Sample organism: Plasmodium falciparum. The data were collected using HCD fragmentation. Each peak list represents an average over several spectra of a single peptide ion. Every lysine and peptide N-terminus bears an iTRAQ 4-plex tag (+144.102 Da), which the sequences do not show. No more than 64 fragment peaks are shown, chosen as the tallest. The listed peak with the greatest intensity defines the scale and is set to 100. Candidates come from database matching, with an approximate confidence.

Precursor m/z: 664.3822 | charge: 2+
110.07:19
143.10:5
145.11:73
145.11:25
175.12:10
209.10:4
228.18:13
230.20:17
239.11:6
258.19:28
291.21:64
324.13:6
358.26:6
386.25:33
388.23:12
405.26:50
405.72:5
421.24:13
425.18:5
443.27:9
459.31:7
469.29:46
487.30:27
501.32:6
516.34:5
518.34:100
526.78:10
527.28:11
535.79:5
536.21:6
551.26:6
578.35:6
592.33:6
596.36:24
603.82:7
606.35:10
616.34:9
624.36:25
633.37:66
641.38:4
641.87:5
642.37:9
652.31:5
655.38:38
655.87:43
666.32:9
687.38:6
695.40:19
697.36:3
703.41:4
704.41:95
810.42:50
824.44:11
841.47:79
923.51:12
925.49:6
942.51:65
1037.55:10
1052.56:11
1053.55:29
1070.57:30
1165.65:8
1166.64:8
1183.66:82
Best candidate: LQTHADLNK
Posterior probability: 99%
Mods: only the fixed ones | Elemental formula: C52[13C]6H98N16[15N]2O17 | Monoisotopic mass: 1326.7499 Da | Order not shown by the fragments: none
Identified fragments: y3 (518.34), y5 (704.41), y6 (841.47), whole tag (145.11), y4 (633.37), y7 (942.51), y1 (291.21), b6 (810.42), y2 (405.26), b3-H2O (469.29), precursor-NH3++ (655.87), precursor-H2O++ (655.38), b2 (386.25), y8 (1070.57), y8-NH3 (1053.55), b1 (258.19), b3 (487.30), b4 (624.36), a4 (596.36), immonium H (110.07), b5 (695.40), a1 (230.20), y6++ (421.24), y2-NH3 (388.23), b7 (923.51), y8-NH3++ (527.28), y6-NH3 (824.44), y8-H2O (1052.56), b4-H2O (606.35), b8 (1037.55), y8-H2O++ (526.78), y4-NH3 (616.34), a3 (459.31), y7-NH3 (925.49), int TH (239.11), y3-NH3 (501.32), y5-NH3 (687.38), int HAD (324.13), a2 (358.26), int THAD (425.18), y8++ (535.79), b6++ (405.72), int HA (209.10)